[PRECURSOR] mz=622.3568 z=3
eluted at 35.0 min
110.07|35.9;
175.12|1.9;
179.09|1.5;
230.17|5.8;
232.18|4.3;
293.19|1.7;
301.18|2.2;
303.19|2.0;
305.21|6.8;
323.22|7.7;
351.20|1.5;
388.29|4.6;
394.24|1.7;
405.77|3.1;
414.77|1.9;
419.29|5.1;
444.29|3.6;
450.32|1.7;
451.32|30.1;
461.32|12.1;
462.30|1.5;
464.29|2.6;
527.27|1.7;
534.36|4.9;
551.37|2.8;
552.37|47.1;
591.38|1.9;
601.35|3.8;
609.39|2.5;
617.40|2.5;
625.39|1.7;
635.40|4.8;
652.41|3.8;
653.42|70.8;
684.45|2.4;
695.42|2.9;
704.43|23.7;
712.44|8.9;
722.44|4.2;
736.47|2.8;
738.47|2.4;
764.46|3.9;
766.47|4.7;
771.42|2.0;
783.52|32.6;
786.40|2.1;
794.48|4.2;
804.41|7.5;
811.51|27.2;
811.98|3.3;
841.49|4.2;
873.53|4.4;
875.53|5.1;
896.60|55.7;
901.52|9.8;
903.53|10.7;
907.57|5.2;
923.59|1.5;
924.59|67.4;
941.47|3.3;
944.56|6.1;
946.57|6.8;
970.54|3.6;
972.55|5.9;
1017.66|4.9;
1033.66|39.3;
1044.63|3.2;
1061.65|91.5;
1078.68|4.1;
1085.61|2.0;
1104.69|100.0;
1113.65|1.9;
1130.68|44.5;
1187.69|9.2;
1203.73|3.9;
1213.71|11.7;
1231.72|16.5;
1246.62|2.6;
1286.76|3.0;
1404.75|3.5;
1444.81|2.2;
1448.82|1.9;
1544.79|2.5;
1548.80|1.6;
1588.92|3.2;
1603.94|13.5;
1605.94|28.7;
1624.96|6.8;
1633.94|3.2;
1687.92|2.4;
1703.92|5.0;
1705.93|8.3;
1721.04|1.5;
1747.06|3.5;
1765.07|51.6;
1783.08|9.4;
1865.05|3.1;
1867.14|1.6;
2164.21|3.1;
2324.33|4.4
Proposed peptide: [TMTpro]-RPPGVLHC[Trioxidation]TTK[TMTpro]
Assignment confidence: 90%
Other candidates: nothing close
PTMs: a TMTpro tag on the N-terminus, trioxidation on C8 and a TMTpro tag on K11 | Molecular formula: C68[13C]14H139N19[15N]4O23S | Mass error: -0.0 ppm | Intensity explained: 52% | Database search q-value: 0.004 | Order not shown by the fragments: P2-G4
Marked peaks: y1 at 451.32, y2 at 552.37, y3 at 653.42, y4 at 804.41, y5 at 941.47, y10 at 1404.75, b1 at 461.32, b4 at 712.44, b5 at 811.51, b6 at 924.59, b7 at 1061.65, y2-H2O at 534.36, y3-H2O at 635.40, y4-H2O at 786.40, b4-NH3 at 695.42, b5-NH3 at 794.48, b6-NH3 at 907.57, b7-NH3 at 1044.63, a4 at 684.45, a5 at 783.52, a6 at 896.60, a7 at 1033.66, parent at 1865.05, int PPGV at 351.20, int PPGVL at 464.29, int PPGVLH at 601.35, immonium H at 110.07, intact tag at 305.21

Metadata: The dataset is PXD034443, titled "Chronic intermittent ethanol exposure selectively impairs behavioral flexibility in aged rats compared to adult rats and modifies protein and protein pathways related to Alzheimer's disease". The specimen is from Rattus norvegicus. Experimental condition: material: hippocampus; time: aged (70 weeks old at start); tmt mix: ethanol gavage and water gavage rats; fraction: 8. The digestion used trypsin. Instrument used: Q Exactive HF.